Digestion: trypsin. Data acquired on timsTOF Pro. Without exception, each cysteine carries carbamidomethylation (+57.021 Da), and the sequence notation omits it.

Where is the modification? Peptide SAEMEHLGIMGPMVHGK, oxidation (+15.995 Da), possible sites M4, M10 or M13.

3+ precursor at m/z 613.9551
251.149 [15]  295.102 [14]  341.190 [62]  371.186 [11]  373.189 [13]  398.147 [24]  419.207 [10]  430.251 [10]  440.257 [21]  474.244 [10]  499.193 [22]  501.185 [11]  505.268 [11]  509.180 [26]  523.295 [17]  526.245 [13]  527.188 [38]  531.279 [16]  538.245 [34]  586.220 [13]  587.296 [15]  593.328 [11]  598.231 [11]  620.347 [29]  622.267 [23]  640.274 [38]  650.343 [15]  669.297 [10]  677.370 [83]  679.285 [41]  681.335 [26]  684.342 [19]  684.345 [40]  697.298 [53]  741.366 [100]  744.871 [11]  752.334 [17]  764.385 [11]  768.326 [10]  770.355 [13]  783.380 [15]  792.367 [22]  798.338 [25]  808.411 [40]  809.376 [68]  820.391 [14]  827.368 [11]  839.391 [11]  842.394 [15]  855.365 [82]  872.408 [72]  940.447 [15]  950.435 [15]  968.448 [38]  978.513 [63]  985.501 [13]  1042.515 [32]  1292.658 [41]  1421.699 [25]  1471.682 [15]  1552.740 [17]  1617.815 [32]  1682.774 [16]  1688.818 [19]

M13 carries the modification: SAEMEHLGIMGPM(+15.99)VHGK. y5 at 587.296, y6 at 684.345 and y7 at 741.366 can be explained by M13 but not by M10. On the basis of y7 at 741.366, b8 at 855.365 and y8 at 872.408, the site that fits is M13, not M4.

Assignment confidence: secure, 99%
Matched peaks:
y3 341.190
y7++ 371.186
int MEH 398.147
y4 440.257
y5-CH4SO 523.295
int EMEH 527.188
int PM(+15.99)VHG 538.245
y5 587.296
y6-CH4SO 620.347
y7-CH4SO 677.370
y6 684.345
y7 741.366
b7 798.338
y8-CH4SO 808.411
a8 827.368
b8 855.365
y8 872.408
a9 940.447
b9-H2O 950.435
b9 968.448
y10-CH4SO 978.513
y9 985.501
y10 1042.515
y12 1292.658
y13 1421.699
y14 1552.740
y16-CH4SO 1688.818